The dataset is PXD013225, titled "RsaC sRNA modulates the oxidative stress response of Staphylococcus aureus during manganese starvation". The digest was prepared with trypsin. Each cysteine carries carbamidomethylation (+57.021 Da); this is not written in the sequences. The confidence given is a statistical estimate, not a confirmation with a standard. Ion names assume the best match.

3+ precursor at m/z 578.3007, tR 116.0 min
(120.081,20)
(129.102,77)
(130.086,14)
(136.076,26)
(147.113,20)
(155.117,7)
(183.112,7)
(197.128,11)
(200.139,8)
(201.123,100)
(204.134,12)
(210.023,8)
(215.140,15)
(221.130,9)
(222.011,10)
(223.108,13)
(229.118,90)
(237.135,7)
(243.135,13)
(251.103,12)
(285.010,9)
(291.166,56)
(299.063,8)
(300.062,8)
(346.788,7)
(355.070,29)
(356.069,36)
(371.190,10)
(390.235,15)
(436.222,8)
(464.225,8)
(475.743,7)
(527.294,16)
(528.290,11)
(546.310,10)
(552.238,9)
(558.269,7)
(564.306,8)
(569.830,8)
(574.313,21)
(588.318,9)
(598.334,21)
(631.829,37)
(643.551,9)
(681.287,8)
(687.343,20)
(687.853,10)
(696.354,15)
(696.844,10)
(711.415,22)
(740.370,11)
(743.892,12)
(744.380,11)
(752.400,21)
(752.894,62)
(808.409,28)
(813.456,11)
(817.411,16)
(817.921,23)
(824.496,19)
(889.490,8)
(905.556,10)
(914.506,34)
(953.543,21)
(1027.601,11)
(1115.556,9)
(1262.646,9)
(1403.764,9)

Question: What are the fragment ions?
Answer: 201.123 (a2); 229.118 (b2); 129.102 (y1-H2O); 752.894 (y14(2+)); 291.166 (y3); 631.829 (y12(2+)); 808.409 (y15-H2O(2+)); 711.415 (y7); 598.334 (y6); 953.543 (y9); 574.313 (y11(2+)); 147.113 (y1); 687.343 (y13-H2O(2+)); 824.496 (y8); 527.294 (y5); 817.411 (y15(2+)); 696.354 (y13(2+)); 390.235 (y4); 215.140 (int. EL-CO); 130.086 (y1-NH3); 243.135 (int. EL); 743.892 (y14-H2O(2+)); 204.134 (y2); 744.380 (y14-NH3(2+)); 1262.646 (y12); 237.135 (int. HV)

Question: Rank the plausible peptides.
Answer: VELEN[Deamidated]GHEILAHVSGK
Confidence in the match: 99%

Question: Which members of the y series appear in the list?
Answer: y1, y2, y3, y4, y5, y6, y7, y8, y9, y11, y12, y13, y14 and y15.

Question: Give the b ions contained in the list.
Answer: b2.

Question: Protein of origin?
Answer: Translation initiation factor IF-1 (infA, P65118), residues 24 to 39.

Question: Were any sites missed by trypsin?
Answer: Zero missed sites.